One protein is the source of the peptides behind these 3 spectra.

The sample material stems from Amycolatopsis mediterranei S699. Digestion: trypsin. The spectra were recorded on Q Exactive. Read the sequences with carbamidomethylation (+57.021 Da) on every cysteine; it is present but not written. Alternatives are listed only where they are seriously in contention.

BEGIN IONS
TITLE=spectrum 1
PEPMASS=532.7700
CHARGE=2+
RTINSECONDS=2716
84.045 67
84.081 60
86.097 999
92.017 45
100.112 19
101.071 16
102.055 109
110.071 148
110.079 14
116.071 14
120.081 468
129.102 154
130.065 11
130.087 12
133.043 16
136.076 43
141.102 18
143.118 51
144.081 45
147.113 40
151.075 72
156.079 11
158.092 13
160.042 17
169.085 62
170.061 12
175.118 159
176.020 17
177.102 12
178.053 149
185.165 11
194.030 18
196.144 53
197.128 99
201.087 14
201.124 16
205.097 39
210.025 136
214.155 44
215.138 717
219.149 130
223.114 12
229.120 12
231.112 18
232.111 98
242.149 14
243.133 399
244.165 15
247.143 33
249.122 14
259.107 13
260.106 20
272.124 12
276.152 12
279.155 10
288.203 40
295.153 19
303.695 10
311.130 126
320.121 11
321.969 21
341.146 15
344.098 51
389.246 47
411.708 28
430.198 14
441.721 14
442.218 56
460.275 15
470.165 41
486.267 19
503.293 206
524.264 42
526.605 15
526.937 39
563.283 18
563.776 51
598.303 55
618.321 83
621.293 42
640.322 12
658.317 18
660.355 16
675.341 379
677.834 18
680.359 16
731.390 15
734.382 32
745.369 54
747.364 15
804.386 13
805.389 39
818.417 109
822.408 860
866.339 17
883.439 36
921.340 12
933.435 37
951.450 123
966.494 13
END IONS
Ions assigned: imm. E-18 at 84.05, imm. L/I at 86.10, imm. E at 102.06, imm. F at 120.08, y1-17 at 158.09, y1 at 175.12, internal-FG-28 at 177.10, internal-FG at 205.10, a2 at 215.14, b2 at 243.13, y2 at 288.20, internal-FGD at 320.12, y3 at 389.25, y7^2 at 411.71, y4-17 at 486.27, y4 at 503.29, y5 at 618.32, y6-17 at 658.32, y6 at 675.34, y7-17 at 805.39, y7 at 822.41, y8-18 at 933.44, y8 at 951.45
Candidate sequences:
* LEFGDNTLR (confident)

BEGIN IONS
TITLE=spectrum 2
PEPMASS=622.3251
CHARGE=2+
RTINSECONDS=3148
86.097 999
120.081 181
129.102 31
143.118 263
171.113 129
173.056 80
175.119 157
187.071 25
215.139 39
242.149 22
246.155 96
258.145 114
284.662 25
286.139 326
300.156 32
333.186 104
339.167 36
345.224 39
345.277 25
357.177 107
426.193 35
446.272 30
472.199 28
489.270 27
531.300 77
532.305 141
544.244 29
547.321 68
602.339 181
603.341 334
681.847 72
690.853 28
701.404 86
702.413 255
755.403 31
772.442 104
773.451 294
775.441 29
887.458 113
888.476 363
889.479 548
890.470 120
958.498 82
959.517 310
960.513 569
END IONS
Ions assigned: imm. L/I at 86.10, b2 at 173.06, y1 at 175.12, internal-GLA at 242.15, y2 at 246.16, a3 at 258.15, b3 at 286.14, internal-LAD at 300.16, b4-18 at 339.17, y3 at 345.22, b4 at 357.18, b5 at 472.20, y4 at 531.30, y5 at 602.34, y6 at 701.40, y7 at 772.44, y8 at 887.46, y9 at 958.50
Candidate sequences:
* DGLADAVAWVAR (confident)

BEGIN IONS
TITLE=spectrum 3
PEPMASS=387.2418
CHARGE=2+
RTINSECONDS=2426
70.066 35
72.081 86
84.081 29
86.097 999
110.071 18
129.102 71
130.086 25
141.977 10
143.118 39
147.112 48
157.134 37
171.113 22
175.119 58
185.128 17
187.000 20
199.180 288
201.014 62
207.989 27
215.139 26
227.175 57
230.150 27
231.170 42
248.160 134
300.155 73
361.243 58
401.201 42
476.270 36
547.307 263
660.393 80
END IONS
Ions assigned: imm. K-17 at 84.08, imm. L/I at 86.10, y1-18 at 129.10, y1-17 at 130.09, y1 at 147.11, internal-LA-28 at 157.13, internal-LA at 185.13, a2 at 199.18, internal-IT at 215.14, b2 at 227.18, y2-18 at 230.15, y2 at 248.16, internal-LAD at 300.16, y3 at 361.24, internal-ADIT at 401.20, y4 at 476.27, y5 at 547.31, y6 at 660.39
Candidate sequences:
* LLADITK (confident)

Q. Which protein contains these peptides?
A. Beta sliding clamp (RAM_00010, A0A9R0NQ05).

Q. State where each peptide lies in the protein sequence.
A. DGLADAVAWVAR (8-19), LLADITK (77-83), LEFGDNTLR (287-295).

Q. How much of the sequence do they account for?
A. Sequence coverage: 28/377 residues, 7%.